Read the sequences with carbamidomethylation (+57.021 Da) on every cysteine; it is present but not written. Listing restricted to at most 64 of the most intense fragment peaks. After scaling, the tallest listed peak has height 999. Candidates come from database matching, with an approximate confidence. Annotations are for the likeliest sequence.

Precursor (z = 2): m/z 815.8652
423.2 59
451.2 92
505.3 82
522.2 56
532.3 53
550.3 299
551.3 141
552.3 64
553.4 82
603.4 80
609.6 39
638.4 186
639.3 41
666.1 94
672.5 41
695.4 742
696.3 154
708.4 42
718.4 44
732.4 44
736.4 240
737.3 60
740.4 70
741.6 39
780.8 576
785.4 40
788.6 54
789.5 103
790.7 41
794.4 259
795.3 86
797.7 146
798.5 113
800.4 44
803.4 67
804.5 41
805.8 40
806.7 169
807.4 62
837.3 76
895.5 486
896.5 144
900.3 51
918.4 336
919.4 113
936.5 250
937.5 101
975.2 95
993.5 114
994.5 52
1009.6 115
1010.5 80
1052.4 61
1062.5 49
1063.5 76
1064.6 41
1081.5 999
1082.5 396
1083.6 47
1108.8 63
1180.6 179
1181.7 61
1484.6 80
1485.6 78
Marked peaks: 1081.5 is y9, 695.4 is y6, 895.5 is y8, 1082.5 is y9 isotope, 918.4 is b8-H2O, 550.3 is b5, 794.4 is y7, 936.5 is b8, 736.4 is b6, 638.4 is y5, 1180.6 is y10, 806.7 is precursor-H2O^2+, 696.3 is y6 isotope, 896.5 is y8 isotope, 551.3 is y4, 993.5 is b9, 919.4 is b8-H2O isotope, 937.5 is b8 isotope, 451.2 is b4, 795.3 is y7 isotope, 1484.6 is b13, 1485.6 is b13 isotope, 837.3 is b7, 552.3 is y4 isotope, 1181.7 is y10 isotope, 737.3 is b6 isotope, 423.2 is a4, 522.2 is a5, 532.3 is b5-H2O, 994.5 is b9 isotope, 1062.5 is b10-H2O, 718.4 is b6-H2O, 708.4 is a6, 672.5 is y11^2+, 639.3 is y5 isotope
Shortlist:
1. DGDYVWTVGSCLMK 0.99
Molecular formula: C71H107N17O23S2
Theoretical neutral mass: 1629.7167 Da
Mass error: -0.5 ppm
Explained intensity: 72%
Cleavages seen: 9 of 13
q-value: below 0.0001
Observed mass: 1629.716 Da

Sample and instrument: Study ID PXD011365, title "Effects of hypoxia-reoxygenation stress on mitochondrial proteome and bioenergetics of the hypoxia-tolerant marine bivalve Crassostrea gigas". Species sampled: Magallana gigas. Conditions of this sample: material: gill mitochondria; extract: phosphoprotein-enriched mitochondrial proteins. The protease used was trypsin. Fragment m/z values are accurate only to about 0.5.